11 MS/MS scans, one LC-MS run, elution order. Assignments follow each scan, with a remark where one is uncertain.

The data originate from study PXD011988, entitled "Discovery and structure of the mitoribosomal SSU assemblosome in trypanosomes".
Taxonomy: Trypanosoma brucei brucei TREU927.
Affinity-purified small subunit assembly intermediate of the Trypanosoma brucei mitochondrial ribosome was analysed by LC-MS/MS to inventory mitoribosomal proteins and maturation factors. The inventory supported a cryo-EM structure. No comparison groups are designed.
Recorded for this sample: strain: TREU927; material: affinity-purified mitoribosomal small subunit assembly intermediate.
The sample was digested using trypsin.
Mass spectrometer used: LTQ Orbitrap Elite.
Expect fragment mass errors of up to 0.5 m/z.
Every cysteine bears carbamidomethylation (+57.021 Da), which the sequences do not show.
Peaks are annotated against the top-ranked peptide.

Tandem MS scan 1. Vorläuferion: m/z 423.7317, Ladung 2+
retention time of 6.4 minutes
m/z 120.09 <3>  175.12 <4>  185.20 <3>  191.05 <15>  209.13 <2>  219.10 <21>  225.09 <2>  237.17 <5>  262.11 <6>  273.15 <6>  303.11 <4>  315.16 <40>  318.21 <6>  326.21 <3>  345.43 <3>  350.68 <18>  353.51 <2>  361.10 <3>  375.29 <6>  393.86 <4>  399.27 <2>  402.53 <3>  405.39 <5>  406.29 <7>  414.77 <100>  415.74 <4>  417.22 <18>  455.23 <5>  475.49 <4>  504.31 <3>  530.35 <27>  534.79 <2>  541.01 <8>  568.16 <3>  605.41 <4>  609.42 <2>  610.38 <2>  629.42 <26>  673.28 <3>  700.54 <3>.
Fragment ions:
262.11 → y2 +DK
375.29 → y3 +I
504.31 → y4 +E
605.41 → y5 +T
350.68 → y6-H2O^2
225.09 → b2-NH3
326.21 → b3-NH3
455.23 → b4-NH3
315.16 → a3
414.77 → p-H2O^2
Call: QITEIDK
Est. probability: 90%
Close rivals: none
Molecular formula: C36H63N9O14
Mass error: -0.7 ppm
From protein: Uncharacterized protein (30M24.380, Q586P5)
Protein positions: 1004-1010
Measured neutral mass: 845.449 Da
Residues whose order the peaks leave open: Q1-I2, D6-K7

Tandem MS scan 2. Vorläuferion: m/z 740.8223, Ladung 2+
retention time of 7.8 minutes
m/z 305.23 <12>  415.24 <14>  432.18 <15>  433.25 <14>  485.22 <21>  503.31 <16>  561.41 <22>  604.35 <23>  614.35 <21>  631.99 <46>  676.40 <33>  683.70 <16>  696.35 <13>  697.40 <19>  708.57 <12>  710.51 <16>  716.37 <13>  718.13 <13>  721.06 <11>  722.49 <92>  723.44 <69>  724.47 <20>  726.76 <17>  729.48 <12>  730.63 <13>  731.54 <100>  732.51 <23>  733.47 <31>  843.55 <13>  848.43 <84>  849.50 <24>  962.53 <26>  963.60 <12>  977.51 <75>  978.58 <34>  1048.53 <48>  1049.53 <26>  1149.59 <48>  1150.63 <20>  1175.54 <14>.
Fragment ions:
848.43 → y8
1048.53 → y10 +EA
977.51 → b9
614.35 → y6-H2O
729.48 → y7-H2O
716.37 → b7-H2O
415.24 → b4-H2O or y4-H2O
433.25 → b4 or y4
731.54 → p-H2O^2
849.50 → y8 isotope
978.58 → b9 isotope
1049.53 → y10 isotope
Call: DTSEEATDKANGSR
Est. probability: 55%
Close rivals: none of these 45%
Measured neutral mass: 1479.630 Da

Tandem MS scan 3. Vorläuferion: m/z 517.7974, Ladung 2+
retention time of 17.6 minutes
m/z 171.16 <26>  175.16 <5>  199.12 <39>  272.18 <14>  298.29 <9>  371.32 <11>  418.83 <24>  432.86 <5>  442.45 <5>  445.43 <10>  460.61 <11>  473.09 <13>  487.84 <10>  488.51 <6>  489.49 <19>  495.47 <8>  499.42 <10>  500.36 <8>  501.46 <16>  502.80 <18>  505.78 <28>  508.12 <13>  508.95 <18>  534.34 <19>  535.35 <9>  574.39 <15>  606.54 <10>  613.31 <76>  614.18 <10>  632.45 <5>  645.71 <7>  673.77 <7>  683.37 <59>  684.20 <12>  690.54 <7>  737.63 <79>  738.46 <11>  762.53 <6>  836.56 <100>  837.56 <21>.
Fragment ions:
445.43 → y4
574.39 → y5 +E
737.63 → y6 +Y
836.56 → y7 +V
418.83 → y7^2
199.12 → b2 +VV
298.29 → b3 +V
371.32 → y3-NH3
171.16 → a2
508.95 → p-H2O^2
738.46 → y6 isotope
837.56 → y7 isotope
Call: VVVYEGQIK
Est. probability: 80%
Close rivals: none of these 20%
Measured neutral mass: 1033.580 Da

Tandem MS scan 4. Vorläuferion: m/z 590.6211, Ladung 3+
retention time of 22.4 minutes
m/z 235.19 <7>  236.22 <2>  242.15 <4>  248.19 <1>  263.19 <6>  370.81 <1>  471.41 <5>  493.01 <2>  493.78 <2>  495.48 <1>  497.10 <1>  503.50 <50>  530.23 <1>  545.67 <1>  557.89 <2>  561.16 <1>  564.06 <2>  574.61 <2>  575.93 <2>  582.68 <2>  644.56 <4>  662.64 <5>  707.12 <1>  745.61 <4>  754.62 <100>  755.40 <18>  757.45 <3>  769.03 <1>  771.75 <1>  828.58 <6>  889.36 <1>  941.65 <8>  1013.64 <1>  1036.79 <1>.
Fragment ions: -
Call: unknown
Measured neutral mass: 1768.841 Da

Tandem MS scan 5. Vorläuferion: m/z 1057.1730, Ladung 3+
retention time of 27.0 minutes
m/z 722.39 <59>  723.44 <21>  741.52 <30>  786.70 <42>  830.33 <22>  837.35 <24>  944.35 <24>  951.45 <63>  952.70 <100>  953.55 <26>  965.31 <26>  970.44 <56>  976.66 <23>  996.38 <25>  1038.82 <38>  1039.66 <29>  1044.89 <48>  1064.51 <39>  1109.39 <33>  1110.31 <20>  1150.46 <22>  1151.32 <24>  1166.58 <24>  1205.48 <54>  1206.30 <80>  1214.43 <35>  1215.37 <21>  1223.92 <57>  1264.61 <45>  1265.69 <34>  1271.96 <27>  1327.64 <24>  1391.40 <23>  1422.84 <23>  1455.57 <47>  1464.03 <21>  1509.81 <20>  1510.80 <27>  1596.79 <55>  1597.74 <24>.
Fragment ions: -
Call: none found
Measured neutral mass: 3168.497 Da

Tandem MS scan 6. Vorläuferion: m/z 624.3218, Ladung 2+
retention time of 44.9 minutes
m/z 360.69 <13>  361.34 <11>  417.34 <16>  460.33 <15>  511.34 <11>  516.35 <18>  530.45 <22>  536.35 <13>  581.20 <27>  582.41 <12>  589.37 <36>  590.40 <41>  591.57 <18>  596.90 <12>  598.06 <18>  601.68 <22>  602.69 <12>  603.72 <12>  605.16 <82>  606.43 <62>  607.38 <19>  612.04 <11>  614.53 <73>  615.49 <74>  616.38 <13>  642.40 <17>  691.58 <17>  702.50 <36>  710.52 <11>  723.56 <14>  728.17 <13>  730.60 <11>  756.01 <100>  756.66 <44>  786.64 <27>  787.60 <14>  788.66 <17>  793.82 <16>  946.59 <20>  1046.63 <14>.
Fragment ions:
361.34 → y2 +WR
460.33 → y3 +V
589.37 → y4 +E
702.50 → y5 +L
1046.63 → y9
581.20 → y10^2 +N
642.40 → b7-NH3
615.49 → p-H2O^2
Call: SNGSSLLEVWR
Est. probability: 85%
Close rivals: none of these 15%
Molecular formula: C54H86N16O18
Mass error: -1.2 ppm
From protein: Uncharacterized protein (Tb06.28P18.330, Q585Q1)
Protein positions: 288-298
Measured neutral mass: 1246.629 Da
Residues whose order the peaks leave open: G3-L6, W10-R11

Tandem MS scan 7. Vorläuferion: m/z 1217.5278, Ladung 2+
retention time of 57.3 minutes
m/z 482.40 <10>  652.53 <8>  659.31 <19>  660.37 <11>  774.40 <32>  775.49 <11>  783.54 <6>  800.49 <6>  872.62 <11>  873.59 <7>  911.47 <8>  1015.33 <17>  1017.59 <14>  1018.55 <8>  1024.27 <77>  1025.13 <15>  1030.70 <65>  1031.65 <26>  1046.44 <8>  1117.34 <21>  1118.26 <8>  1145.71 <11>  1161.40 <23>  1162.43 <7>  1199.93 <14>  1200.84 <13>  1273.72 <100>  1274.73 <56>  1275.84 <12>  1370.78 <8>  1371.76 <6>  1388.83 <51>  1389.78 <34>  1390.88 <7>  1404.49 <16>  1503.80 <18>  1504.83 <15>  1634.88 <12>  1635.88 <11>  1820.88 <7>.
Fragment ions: -
Call: unassigned
Measured neutral mass: 2433.041 Da

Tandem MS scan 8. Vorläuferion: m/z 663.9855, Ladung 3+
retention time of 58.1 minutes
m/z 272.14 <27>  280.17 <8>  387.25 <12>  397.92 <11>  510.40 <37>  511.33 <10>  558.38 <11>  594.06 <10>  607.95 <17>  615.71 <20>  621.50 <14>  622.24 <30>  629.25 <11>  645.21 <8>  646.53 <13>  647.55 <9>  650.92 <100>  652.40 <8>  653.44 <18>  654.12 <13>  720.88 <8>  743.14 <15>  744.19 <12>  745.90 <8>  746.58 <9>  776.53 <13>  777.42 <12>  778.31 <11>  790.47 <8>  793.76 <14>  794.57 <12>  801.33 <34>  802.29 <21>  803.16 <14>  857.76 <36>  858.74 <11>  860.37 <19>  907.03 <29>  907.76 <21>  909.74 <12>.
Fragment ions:
272.14 → y2 +PR
387.25 → y3 +D
629.25 → y5 +EL
776.53 → y6 +F
558.38 → b9^2
607.95 → b10^2 +V
745.90 → b12^2 +FE
860.37 → b14^2 +LD
Call: RYFETTMADVFELDPR
Est. probability: 65%
Close rivals: none of these 35%
Measured neutral mass: 1988.935 Da

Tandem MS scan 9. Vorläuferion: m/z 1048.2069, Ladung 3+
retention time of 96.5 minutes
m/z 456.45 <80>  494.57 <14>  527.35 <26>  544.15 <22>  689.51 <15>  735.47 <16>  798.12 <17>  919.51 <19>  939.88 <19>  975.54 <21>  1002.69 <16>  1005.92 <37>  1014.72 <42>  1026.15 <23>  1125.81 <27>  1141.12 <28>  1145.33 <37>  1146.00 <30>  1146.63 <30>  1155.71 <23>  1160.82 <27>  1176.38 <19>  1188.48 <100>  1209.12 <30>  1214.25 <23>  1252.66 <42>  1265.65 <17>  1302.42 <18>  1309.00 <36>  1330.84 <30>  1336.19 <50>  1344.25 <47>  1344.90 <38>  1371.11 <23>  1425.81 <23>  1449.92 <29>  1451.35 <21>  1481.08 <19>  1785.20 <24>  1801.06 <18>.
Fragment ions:
456.45 → y4
527.35 → y5 +A
1309.00 → b23^2
1344.25 → b24^2 +A
1014.72 → y18-H2O^2
Call: GIMNERPDALLYLNELLDDTTDLAPLAR
Est. probability: 60%
Close rivals: none of these 40%
Measured neutral mass: 3141.599 Da

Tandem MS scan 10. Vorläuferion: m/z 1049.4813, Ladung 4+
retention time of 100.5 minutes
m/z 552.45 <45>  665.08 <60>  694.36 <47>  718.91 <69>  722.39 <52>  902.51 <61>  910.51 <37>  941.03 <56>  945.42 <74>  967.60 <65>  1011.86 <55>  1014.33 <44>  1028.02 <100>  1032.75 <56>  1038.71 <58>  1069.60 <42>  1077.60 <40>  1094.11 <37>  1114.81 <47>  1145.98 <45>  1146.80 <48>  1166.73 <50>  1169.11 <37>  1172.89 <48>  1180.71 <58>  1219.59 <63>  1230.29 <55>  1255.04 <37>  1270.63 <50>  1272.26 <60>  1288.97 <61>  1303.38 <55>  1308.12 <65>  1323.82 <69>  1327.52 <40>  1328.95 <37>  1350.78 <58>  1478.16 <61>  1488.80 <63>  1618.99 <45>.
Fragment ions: -
Call: no peptide assigned
Measured neutral mass: 4193.896 Da

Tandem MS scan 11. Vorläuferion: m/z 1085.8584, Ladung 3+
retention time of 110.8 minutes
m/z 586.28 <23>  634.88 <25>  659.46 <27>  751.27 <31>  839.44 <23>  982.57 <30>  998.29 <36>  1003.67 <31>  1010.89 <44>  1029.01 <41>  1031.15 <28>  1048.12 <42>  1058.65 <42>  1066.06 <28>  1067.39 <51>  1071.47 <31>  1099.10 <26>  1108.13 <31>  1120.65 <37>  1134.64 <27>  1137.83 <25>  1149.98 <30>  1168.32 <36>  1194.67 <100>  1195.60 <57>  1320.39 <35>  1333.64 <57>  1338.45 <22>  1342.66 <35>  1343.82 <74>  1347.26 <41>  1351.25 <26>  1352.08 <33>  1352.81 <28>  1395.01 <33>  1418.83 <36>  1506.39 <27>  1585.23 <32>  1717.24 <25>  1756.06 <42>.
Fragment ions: -
Call: no confident match
Measured neutral mass: 3254.553 Da